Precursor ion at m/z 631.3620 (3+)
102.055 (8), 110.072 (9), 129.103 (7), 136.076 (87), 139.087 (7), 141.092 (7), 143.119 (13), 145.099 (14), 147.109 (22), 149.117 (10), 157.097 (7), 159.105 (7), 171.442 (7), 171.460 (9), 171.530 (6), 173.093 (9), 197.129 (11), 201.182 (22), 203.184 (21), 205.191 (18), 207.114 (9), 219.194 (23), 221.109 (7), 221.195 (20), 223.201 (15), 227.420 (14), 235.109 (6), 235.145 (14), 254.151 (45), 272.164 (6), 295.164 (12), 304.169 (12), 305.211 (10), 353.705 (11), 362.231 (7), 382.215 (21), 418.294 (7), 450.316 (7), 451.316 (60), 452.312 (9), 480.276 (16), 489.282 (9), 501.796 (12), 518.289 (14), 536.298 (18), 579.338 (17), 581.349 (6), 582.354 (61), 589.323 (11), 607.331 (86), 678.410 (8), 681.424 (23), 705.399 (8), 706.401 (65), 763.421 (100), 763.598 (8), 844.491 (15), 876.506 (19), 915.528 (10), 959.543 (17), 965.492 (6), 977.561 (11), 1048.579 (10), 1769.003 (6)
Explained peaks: 451.316: y1 | 582.354: y2 | 681.424: y3 | 844.491: y4 | 915.528: y5 | 362.231: b1 | 536.298: b3 | 607.331: b4 | 706.401: b5 | 763.421: b6 | 876.506: b7 | 977.561: b8 | 1048.579: b9 | 518.289: b3-H2O | 589.323: b4-H2O | 959.543: b8-H2O | 579.338: a4 | 678.410: a5 | 129.103: VG-CO internal | 157.097: VG internal | 173.093: TA internal | 207.114: AY-CO internal | 235.109: AY internal | 136.076: imm. Y | 305.211: tag ion
Interpretation: (+304.21)-GSSAVGLTAYVMK(+304.21)
Confidence: 0.99
PTMs: an iTRAQ 8-plex tag on the N-terminus and an iTRAQ 8-plex tag on K13 | Chemical formula: C70[13C]14H142N20[15N]2O24S | Intensity explained: 59% | Cleavages seen: 11 of 12 | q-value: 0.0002 | Protein: DNA replication licensing factor MCM4 (MCM4, A0A452F3J6) | Protein positions: 525-537 | Organism: Capra hircus | Measured neutral mass: 1891.064 Da | Order taken from the database: none

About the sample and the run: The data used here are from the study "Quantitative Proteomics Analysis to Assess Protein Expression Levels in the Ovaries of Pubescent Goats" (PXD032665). Organism: Capra hircus. Enzyme used for proteolysis: trypsin. Data were collected on Q Exactive HF.